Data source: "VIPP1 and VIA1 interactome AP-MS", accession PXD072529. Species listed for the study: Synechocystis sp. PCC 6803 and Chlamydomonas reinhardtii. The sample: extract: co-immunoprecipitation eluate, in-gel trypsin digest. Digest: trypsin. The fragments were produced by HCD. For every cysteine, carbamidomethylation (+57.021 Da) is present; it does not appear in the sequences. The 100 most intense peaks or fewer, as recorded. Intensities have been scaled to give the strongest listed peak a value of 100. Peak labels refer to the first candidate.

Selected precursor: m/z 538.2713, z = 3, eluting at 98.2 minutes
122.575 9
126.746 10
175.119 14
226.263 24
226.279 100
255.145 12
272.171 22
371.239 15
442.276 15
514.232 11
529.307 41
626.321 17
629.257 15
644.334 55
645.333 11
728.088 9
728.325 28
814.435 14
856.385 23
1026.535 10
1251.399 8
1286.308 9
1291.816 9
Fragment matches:
175.119,y(1)
255.145,y(2)-17
272.171,y(2)
371.239,y(3)
442.276,y(4)
514.232,b(5)
529.307,y(5)
626.321,y(6)-18
629.257,b(6)
644.334,y(6)
645.333,y(6) M+1
728.325,b(7)
814.435,y(8)
856.385,b(9)
ID: DPGMLDVAGLDSAVPR (prob. 99%)
Elemental formula: C68H113N19O24S
Theoretical neutral mass: 1611.7927 Da
Precursor mass error: -0.4 ppm
Explained intensity: 61%
Residues whose order the peaks leave open: D1-L5